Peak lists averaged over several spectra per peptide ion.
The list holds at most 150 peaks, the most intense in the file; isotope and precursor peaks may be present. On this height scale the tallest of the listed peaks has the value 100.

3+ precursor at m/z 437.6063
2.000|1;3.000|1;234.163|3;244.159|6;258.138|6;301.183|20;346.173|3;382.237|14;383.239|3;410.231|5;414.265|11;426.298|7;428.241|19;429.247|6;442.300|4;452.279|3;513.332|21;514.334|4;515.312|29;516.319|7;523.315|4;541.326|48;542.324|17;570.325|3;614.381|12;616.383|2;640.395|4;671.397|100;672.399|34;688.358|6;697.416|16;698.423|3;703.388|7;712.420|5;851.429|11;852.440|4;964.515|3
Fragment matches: 244.159 y2; 258.138 int(GVT); 301.183 y3; 410.231 b4-H2O; 414.265 y4; 428.241 b4; 429.247 b4 13C; 513.332 a5; 514.334 a5 13C; 515.312 y5; 516.319 y5 13C; 523.315 b5-H2O; 541.326 b5; 542.324 b5 13C; 614.381 y6; 640.395 b6; 671.397 y7; 672.399 y7 13C; 697.416 b7; 698.423 b7 13C
Putative peptide: KLADLVGVTLGPK
Confidence: confident, 99%
Also possible: none close
PTMs: none | Cleavages seen: 8 of 12 | Stretches of unproven order: K1-D4, P12-K13

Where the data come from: organism=Zea mays. Precursors were fragmented using CID.